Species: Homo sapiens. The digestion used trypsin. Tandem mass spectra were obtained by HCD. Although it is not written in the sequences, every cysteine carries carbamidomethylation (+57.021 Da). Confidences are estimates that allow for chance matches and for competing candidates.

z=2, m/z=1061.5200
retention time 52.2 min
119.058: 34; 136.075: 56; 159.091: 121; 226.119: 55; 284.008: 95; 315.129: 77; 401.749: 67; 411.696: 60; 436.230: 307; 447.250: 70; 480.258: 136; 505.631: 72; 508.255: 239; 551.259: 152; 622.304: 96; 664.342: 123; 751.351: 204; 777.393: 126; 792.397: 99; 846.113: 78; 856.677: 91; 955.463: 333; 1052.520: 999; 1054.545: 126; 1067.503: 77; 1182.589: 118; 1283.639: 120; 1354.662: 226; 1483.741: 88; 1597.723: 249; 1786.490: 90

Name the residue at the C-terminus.
That is arginine (R).

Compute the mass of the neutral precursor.
First m/z − 1.00728, then × 2: 2121.025 Da.

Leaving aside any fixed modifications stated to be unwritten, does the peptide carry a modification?
Negative.

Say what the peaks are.
436.230 y4
551.259 y5 +D
664.342 y6 +L
792.397 y7 +Q
955.463 y8 +Y
1054.545 y9 +V
1182.589 y10 +Q
1283.639 y11 +T
1354.662 y12 +A
1483.741 y13 +E
226.119 b2 +QP
508.255 b4-17
622.304 b5-17
751.351 b6-17
1052.520 precursor-18^2+
315.129 internal-NEA
136.075 imm(Y)
159.091 imm(W)

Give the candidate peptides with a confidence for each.
QPLWNEATQVYQLDFGGR
Match confidence: high, 99%
Other candidates: none in contention